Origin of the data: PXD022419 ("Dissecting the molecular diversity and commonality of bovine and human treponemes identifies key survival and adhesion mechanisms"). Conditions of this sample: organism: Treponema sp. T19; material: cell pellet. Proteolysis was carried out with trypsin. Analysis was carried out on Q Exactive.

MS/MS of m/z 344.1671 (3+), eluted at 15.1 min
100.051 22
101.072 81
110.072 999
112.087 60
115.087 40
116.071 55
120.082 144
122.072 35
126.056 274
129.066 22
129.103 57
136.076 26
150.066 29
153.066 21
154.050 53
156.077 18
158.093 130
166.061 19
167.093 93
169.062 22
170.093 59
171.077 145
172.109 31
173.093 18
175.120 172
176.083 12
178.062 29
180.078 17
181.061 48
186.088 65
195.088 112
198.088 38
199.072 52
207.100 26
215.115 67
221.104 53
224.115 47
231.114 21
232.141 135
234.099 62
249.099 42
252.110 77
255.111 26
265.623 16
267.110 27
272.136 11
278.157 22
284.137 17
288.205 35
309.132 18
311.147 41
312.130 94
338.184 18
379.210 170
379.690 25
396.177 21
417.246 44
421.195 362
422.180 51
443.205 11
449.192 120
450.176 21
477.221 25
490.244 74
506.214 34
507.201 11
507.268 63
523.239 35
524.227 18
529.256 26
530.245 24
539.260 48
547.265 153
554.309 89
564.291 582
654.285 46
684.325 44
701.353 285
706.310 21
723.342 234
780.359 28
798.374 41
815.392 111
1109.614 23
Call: QSGGHGQFGR (99%)
Mods: none
Formula: C42H63N17O14
Calculated mass: 1029.4740 Da
Neutral mass: 1029.479 Da
Residues the ladder does not order: Q1-S2
Annotation:
101.072: a(1)
110.072: immonium H
112.087: immonium R-NH3
120.082: immonium F
158.093: y(1)-NH3
167.093: internal GH-CO
175.120: y(1)
186.088: internal GQ
195.088: internal GH
198.088: b(2)-H2O
199.072: b(2)-NH3
215.115: y(2)-NH3
232.141: y(2)
252.110: internal GGH
255.111: b(3)-H2O
309.132: internal GGHG
312.130: b(4)-H2O
379.210: y(3)
379.690: y(7)²⁺
443.205: y(9)-NH3²⁺
449.192: b(5)-H2O
450.176: b(5)-NH3
490.244: y(4)-NH3
506.214: b(6)-H2O
507.201: b(6)-NH3
507.268: y(4)
524.227: b(6)
547.265: y(5)-NH3
564.291: y(5)
684.325: y(6)-NH3
701.353: y(6)
798.374: y(8)-NH3
815.392: y(8)